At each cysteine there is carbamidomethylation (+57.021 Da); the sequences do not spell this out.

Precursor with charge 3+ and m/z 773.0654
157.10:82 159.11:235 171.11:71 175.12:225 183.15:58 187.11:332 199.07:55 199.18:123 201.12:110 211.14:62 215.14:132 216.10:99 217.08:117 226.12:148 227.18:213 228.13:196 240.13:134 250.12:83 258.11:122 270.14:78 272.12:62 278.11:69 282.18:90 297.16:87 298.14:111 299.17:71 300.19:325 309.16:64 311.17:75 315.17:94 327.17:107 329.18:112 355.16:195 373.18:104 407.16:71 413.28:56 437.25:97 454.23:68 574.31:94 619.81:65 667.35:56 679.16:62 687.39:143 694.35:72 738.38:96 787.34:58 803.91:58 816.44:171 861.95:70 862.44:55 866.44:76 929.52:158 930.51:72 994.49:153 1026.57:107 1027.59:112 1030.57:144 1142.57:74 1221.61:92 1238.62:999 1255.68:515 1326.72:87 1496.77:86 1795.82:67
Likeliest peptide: GVDTVINYEAPQTLEIYVHR
Reliability: 99%
Molecular formula: C104H161N27O33
Protein's organism: Madurella mycetomatis
Assignments: 157.10 is b2, 175.12 is y1, 272.12 is b3, 297.16 is int(APQ), 298.14 is int(EAP), 309.16 is int(PQT-H2O), 327.17 is int(PQT), 355.16 is b4-H2O, 373.18 is b4, 407.16 is int(NYE), 454.23 is b5-H2O, 574.31 is y4, 687.39 is y5, 816.44 is y6, 929.52 is y7, 1030.57 is y8, 1255.68 is y10, 1326.72 is y11

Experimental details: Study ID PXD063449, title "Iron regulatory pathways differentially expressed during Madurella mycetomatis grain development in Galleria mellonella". The sample analysed here came from Madurella mycetomatis. Sample conditions: strain: MM55; material: mycelia; treatment: iron limitation; time: 7 days; medium: iron-deplete yeast nitrogen base with glucose and glutamine, pH 6.5; extract: SDS lysate, FASP tryptic digest. Protein cleavage by trypsin. MS2 spectra: HCD, acquired on Q Exactive.